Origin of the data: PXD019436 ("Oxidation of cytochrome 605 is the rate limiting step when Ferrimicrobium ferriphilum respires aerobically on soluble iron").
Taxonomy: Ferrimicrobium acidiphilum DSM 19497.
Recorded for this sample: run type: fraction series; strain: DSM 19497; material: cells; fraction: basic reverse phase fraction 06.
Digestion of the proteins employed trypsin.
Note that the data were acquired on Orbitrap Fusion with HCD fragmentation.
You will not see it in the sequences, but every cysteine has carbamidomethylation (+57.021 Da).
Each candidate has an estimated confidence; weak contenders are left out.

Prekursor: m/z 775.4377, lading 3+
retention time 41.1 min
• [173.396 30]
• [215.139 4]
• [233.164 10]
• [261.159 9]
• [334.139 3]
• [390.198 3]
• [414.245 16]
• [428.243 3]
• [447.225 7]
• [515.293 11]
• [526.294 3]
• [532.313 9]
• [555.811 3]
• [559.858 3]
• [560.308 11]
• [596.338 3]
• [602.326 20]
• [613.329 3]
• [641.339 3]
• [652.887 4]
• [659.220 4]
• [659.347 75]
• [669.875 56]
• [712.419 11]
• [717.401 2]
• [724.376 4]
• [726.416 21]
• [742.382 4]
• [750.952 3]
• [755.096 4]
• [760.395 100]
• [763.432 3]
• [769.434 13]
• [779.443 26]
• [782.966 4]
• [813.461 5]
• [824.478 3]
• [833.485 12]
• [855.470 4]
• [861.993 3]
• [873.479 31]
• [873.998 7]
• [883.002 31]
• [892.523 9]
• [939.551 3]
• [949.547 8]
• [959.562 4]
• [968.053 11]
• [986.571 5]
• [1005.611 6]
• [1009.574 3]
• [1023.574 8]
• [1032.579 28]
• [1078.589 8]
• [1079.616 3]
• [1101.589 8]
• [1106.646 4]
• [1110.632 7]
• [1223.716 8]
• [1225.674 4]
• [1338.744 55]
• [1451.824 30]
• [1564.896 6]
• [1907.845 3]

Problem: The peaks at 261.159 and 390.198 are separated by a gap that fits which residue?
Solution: Taking the difference yields 129.039, in agreement with glutamate (E), residue mass 129.043.

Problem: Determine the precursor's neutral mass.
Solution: Result 2323.291 Da; calc: (m/z − 1.00728) × 3.

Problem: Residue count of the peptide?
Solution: 22 residues.

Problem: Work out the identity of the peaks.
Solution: 760.40 y8 | 659.35 y7 | 669.88 b12^2 | 1338.74 b12 | 873.48 y9 | 883.00 y17^2 | 1451.82 b13 | 1032.58 y20^2 | 726.42 b13^2 | 602.33 y6 | 414.25 y4 | 769.43 prec-H2O^3 | 833.49 b15^2 | 968.05 y19^2 | 515.29 y5 | 560.31 b5 | 233.16 a2 | 532.31 a5 | 261.16 b2 | 1023.57 y20-H2O^2 | 1101.59 y11 | 1223.72 b11 | 1110.63 b10 | 874.00 y17-H2O^2 | 447.23 b4 | 1564.90 b14 | 986.57 y10 | 813.46 b7 | 742.38 y8-H2O | 855.47 y9-H2O | 782.97 b14^2 | 215.14 internal-TI | 1009.57 b9 | 861.99 b16^2 | 390.20 b3 | 939.55 y18^2 | 824.48 b15-H2O^2 | 641.34 y7-H2O | 334.14 internal-FEG

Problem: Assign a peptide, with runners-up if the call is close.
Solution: LFEGLPRPVTIDILTGSTPAAR
Posterior probability: 99%
Not ruled out: none

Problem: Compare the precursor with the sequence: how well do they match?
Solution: Calculated m/z: 775.4373; error: +0.6 ppm.

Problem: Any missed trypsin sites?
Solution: Count: 0.

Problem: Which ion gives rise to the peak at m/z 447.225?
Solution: The signal at m/z 447.225 corresponds to b4, namely the first 4 residues (LFEG), charge 1+.